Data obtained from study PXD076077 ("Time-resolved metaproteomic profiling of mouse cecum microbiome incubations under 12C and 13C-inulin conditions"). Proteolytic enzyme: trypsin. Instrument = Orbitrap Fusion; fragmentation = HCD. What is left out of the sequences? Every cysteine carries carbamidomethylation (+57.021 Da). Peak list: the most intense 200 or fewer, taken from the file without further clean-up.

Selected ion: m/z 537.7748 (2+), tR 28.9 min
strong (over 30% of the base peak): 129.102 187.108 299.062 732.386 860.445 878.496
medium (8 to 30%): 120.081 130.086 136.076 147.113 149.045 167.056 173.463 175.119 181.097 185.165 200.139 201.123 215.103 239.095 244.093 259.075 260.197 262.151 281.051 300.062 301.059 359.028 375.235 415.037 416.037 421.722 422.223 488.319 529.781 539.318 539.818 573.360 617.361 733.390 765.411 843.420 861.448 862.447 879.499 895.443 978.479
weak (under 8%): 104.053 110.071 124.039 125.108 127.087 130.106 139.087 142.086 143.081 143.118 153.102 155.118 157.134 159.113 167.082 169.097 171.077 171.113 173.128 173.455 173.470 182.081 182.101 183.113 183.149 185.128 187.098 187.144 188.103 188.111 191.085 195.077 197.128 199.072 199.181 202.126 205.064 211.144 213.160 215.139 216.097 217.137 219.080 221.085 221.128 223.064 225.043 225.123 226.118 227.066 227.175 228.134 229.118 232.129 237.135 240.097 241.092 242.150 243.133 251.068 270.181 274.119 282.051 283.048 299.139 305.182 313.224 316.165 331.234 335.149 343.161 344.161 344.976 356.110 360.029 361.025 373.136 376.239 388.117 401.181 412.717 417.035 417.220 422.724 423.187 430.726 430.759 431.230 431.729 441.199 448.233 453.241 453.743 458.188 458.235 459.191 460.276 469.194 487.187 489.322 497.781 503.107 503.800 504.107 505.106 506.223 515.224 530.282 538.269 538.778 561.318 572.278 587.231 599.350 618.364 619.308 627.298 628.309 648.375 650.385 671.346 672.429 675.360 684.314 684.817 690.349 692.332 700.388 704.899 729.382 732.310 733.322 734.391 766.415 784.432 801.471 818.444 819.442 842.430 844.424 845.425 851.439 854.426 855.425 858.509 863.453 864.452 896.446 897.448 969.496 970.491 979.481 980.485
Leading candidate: DVQDEIISR
P(correct): 99%
Not ruled out: nothing close
PTMs: none
Chemical formula: C44H75N13O18
Calculated monoisotopic mass: 1073.5353 Da
Share of listed intensity explained: 33%
Cleavages seen: 7 of 8
Measured neutral mass: 1073.535 Da
Stretches of unproven order: D1-V2
Marked peaks: 175.119 is y1, 187.108 is a2, 188.111 is a2 isotope, 215.103 is b2, 262.151 is y2, 343.161 is b3, 373.136 is internal QDE, 375.235 is y3, 376.239 is y3 isotope, 421.722 is y7-H2O 2+, 422.223 is y7-H2O 2+ isotope, 422.724 is y7-H2O 2+ 2nd isotope, 430.726 is y7 2+, 431.230 is y7 2+ isotope, 431.729 is y7 2+ 2nd isotope, 458.188 is b4, 488.319 is y4, 489.322 is y4 isotope, 587.231 is b5, 599.350 is y5-H2O, 617.361 is y5, 618.364 is y5 isotope, 732.386 is y6, 733.390 is y6 isotope, 734.391 is y6 2nd isotope, 842.430 is y7-H2O, 843.420 is y7-NH3, 844.424 is y7-NH3 isotope, 845.425 is y7-NH3 2nd isotope, 860.445 is y7, 861.448 is y7 isotope, 862.447 is y7 2nd isotope, 863.453 is y7 3rd isotope